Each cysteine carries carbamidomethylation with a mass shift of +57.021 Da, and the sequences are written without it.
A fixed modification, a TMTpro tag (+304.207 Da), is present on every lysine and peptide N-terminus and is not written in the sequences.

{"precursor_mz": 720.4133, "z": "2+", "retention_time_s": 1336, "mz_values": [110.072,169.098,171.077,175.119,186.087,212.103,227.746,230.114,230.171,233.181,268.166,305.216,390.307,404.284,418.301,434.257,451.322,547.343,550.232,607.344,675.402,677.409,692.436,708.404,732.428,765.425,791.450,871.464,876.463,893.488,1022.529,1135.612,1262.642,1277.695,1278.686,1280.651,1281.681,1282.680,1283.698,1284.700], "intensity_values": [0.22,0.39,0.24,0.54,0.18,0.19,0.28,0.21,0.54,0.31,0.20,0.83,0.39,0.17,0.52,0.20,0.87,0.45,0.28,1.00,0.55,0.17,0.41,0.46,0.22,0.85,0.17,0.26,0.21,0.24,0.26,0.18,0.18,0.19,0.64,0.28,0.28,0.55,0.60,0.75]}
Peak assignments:
305.22	cleaved tag
390.31	a_1
418.30	b_1
451.32	y_1
547.34	b_2
675.40	b_3
708.40	y_3
732.43	b_4
765.43	y_4
876.46	y_5-NH3
893.49	y_5
1022.53	y_6
Proposed peptide: LEQGPCK (99%)
Modifications: only the fixed ones | Molecular formula: C50[13C]14H108N12[15N]4O18S | Protein match: G protein-coupled receptor kinase 6 (GRK6, P43250) | Taxon: Homo sapiens | Observed mass: 1438.812 Da

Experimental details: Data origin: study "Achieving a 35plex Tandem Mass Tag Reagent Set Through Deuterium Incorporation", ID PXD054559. The sample was sourced from Homo sapiens. Sample conditions: material: cells. Cleaved with trypsin. The experiment used HCD for fragmentation.